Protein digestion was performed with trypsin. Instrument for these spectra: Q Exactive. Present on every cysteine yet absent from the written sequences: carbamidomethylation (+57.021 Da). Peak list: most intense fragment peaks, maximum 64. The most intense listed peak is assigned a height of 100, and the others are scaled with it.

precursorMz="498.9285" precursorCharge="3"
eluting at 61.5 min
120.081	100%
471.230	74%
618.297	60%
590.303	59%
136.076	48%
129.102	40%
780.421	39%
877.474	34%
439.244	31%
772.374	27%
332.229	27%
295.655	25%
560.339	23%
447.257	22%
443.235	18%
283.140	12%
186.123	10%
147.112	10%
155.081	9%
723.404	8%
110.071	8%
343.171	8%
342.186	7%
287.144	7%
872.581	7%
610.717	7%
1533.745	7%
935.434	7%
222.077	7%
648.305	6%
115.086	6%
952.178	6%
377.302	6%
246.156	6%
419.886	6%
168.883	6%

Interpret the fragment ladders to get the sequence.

The neutral mass is 1493.764 Da for the 3+ precursor at m/z 498.9285.

y ladder, read from the C-terminal end, beginning with water plus a proton (19.018):
y1 147.112: +128.094 = K
y3 332.229: +185.117 = maybe G + K; order not shown
y4 447.257: +115.028 = D
y5 560.339: +113.082 = L/I
y6 723.404: +163.065 = Y
y7 780.421: +57.017 = G
y8 877.474: +97.053 = P
Delta mass, final y ion to intact peptide (MH+): 617.30 = a stretch of undetermined residues

b ions, from the N-terminus, starting at a proton (1.007):
b ion 343.171: +342.164 = maybe R + W; order not shown
b ion 471.230: +128.059 = Q
b ion 618.297: +147.067 = F
b ion 772.374: +154.077 = maybe G + P; order not shown
b ion 935.434: +163.060 = Y

Putting the steps together: (342.164 Da)QFPGYLD(185.117 Da)K. This is not a full sequence. L = Leu or Ile.

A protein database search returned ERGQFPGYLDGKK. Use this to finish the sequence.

342.164 Da is ERG, whose residues add up to 342.165.
185.117 Da is GK, whose residues add up to 185.116.
The whole peptide comes to 1493.763 Da, against 1493.764 measured.

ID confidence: 99%
Matched peaks: 120.08 is immonium F | 129.10 is y1-H2O | 136.08 is immonium Y | 147.11 is y1 | 155.08 is internal-PG | 186.12 is internal-GK | 332.23 is y3 | 342.19 is internal-RGQ | 343.17 is b3 | 439.24 is y8 2+ | 443.24 is a4 | 447.26 is y4 | 471.23 is b4 | 560.34 is y5 | 590.30 is a5 | 618.30 is b5 | 723.40 is y6 | 772.37 is b7 | 780.42 is y7 | 877.47 is y8 | 935.43 is b8